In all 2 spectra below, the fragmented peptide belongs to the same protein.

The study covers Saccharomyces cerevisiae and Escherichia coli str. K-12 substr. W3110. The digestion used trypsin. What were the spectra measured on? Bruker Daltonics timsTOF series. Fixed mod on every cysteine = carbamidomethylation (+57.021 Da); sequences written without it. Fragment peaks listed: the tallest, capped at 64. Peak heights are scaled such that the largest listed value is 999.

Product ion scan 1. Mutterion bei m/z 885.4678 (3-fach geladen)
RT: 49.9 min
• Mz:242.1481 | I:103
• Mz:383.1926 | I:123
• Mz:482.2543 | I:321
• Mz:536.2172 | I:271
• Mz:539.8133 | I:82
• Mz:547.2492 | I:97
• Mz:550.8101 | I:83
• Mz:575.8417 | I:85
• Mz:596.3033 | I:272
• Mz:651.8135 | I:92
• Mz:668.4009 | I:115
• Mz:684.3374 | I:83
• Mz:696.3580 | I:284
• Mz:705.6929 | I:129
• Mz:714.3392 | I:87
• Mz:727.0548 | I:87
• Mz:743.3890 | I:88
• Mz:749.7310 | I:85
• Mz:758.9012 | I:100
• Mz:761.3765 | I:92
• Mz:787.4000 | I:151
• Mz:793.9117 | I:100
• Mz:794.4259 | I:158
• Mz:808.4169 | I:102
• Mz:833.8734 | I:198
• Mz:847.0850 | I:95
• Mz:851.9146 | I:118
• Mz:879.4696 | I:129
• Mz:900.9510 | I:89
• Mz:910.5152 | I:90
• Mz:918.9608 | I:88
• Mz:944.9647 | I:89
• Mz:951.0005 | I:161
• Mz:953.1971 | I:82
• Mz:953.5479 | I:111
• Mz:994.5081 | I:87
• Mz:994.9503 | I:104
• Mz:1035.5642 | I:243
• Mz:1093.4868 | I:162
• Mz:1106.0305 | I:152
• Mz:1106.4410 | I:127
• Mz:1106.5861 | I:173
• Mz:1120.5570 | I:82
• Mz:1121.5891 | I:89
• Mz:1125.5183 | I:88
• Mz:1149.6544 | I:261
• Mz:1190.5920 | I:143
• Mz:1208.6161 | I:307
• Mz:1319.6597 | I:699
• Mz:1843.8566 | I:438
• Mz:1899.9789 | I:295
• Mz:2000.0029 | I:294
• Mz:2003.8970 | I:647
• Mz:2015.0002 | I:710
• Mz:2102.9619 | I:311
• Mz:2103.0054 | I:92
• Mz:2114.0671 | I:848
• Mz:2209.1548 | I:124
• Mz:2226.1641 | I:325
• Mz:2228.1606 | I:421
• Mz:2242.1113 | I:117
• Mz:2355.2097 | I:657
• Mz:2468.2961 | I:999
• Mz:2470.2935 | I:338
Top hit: IITDVHEPSQAQPVADVVDVIQLPA
Chance of being right: 99%
Not ruled out: -
Ion assignments:
- 383.1926: internal PVAD
- 596.3033: b11++
- 651.8135: b12-NH3++
- 793.9117: b15++
- 808.4169: b7
- 879.4696: prec-H2O+++
- 900.9510: b17++
- 953.5479: y9
- 1106.5861: y21++
- 1120.5570: b10
- 1319.6597: b12
- 1899.9789: b18
- 2015.0002: b19
- 2114.0671: b20
- 2209.1548: b21-H2O
- 2355.2097: b22
- 2468.2961: b23

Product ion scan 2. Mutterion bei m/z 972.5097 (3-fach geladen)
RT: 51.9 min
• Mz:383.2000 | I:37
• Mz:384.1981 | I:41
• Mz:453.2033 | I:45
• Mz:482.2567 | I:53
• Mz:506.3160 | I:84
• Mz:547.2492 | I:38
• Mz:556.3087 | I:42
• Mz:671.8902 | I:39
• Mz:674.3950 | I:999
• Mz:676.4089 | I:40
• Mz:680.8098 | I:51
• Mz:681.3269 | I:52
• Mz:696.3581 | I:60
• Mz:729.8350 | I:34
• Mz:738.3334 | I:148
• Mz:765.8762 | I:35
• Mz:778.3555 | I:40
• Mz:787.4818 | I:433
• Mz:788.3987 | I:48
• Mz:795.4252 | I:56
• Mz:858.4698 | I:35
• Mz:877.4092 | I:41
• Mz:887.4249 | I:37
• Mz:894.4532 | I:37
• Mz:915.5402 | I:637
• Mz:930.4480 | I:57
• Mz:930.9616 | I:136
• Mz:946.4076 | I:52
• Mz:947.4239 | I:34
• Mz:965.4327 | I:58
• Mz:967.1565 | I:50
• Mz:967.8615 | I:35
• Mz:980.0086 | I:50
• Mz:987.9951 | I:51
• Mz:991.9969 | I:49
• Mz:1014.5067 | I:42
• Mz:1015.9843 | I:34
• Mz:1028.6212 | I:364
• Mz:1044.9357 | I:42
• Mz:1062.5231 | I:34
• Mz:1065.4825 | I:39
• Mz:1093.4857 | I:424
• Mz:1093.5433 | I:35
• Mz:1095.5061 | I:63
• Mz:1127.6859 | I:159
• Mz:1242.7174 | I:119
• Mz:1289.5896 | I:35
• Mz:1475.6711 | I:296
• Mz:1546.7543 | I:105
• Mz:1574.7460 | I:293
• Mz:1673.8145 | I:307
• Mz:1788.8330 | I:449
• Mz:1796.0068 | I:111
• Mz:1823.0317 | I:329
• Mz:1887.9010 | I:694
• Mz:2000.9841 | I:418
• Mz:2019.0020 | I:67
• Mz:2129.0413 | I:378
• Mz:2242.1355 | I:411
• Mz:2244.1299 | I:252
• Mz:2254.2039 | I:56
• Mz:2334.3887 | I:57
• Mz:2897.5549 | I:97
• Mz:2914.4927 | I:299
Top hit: TDVHEPSQAQPVADVVDVIQLPAFLAR
Chance of being right: 99%
Not ruled out: -
Ion assignments:
- 453.2033: b4
- 482.2567: internal PVADV
- 506.3160: y4
- 547.2492: b10++
- 674.3950: y6
- 729.8350: b14-NH3++
- 738.3334: b14++
- 787.4818: y7
- 915.5402: y8
- 947.4239: b9-H2O
- 965.4327: b9
- 991.9969: b19-H2O++
- 1028.6212: y9
- 1093.4857: b10
- 1127.6859: y10
- 1242.7174: y11
- 1289.5896: b12
- 1475.6711: b14
- 1574.7460: b15
- 1673.8145: b16
- 1788.8330: b17
- 1823.0317: y17
- 1887.9010: b18
- 2000.9841: b19
- 2129.0413: b20
- 2242.1355: b21

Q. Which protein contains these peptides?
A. 2-dehydro-3-deoxyphosphooctonate aldolase (kdsA, Q8XDE7, Escherichia coli).

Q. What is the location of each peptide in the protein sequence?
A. IITDVHEPSQAQPVADVVDVIQLPA (92-116), TDVHEPSQAQPVADVVDVIQLPAFLAR (94-120).

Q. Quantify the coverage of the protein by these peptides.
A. 29/284 residues (10%).